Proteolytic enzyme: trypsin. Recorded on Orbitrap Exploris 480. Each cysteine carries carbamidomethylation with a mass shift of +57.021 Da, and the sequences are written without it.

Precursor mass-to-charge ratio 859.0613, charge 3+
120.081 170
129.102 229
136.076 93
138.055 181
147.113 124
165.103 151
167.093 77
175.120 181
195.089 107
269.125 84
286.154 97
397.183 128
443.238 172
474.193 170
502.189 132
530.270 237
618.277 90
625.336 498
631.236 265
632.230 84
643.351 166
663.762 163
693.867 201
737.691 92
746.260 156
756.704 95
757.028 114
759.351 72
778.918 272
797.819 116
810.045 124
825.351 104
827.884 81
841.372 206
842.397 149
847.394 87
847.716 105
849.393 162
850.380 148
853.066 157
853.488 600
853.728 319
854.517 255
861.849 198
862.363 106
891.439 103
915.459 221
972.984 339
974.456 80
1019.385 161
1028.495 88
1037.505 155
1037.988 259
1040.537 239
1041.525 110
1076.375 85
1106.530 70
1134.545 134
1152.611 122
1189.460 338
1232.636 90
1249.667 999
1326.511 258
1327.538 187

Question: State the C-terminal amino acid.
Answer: Arginine, written R.

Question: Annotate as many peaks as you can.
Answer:
  175.120 y1 +R
  443.238 y4 +PGN
  530.270 y5 +S
  643.351 y6 +L
  853.488 y8 +PI
  1152.611 y11 +GNQ
  1249.667 y12 +P
  625.336 y12^2
  693.867 y13^2 +H
  778.918 y15^2 +GI
  915.459 y18^2 +SAD
  972.984 y19^2 +N(+0.98)
  1037.505 y20^2 +E
  737.691 y21^3 +H
  1134.545 y22^2 +G
  810.045 y23^3 +C
  502.189 b4
  631.236 b5 +E
  746.260 b6 +N(+0.98)
  1076.375 b10
  1189.460 b11 +I
  1326.511 b12 +H
  663.762 b12^2
  797.819 b15^2 +PGN
  861.849 b16^2 +Q
  1232.636 y12-NH3
  1028.495 y20-H2O^2
  474.193 a4
  853.066 precursor-H2O^3
  167.093 internal-GH-CO
  195.089 internal-GH
  269.125 internal-PGN
  397.183 internal-PGNQ
  120.081 immonium F

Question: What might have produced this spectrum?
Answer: FCGHEN(+0.98)SADGIHPGNQPILSPGNR
Probability correct: 99%